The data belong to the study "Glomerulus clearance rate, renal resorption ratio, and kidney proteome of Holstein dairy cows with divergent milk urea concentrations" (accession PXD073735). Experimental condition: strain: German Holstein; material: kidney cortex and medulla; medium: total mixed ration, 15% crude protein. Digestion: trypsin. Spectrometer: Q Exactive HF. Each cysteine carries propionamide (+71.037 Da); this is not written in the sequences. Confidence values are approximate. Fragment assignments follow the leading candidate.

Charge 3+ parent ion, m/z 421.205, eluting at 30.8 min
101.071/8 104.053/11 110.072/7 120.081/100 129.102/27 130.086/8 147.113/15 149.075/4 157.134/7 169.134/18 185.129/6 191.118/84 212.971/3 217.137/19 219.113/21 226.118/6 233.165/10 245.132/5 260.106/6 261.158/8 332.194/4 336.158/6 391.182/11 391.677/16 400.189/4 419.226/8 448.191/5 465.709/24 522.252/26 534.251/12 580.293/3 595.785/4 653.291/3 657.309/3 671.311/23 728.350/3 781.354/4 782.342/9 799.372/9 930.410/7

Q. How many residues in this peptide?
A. 11 amino acid residues.

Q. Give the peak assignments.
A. y1 +K (147.113), y2 +N (261.158), y4 +SA (419.226), y5 +D (534.251), y6 +H (671.311), y6(2+) (336.158), y7 +Q (799.372), y7(2+) (400.189), y9(2+) +LM (522.252), y10(2+) +F (595.785), b2 +AF (219.113), b3 +L (332.194), b6 +MQH (728.350), b8 +DS (930.410), b8(2+) (465.709), y1-H2O (129.102), y1-NH3 (130.086), y6-H2O (653.291), y7-H2O (781.354), y7-NH3 (782.342), y7-H2O(2+) (391.182), y7-NH3(2+) (391.677), a2 (191.118), LM-CO internal (217.137), LM internal (245.132), MQ internal (260.106), imm. Q (101.071), imm. M (104.053), imm. H (110.072), imm. F (120.081)

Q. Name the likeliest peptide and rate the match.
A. AFLMQHDSANK
Probability correct: 99%

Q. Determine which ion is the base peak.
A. You are looking at imm. F at m/z 120.081, which corresponds to the immonium ion of phenylalanine.

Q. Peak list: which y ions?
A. y1, y2, y4, y5, y6, y7, y9 and y10.

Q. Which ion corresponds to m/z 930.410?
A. m/z 930.410 is identified as b8, representing the first 8 residues (AFLMQHDS), charge 1+.

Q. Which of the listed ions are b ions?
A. b2, b3, b6 and b8.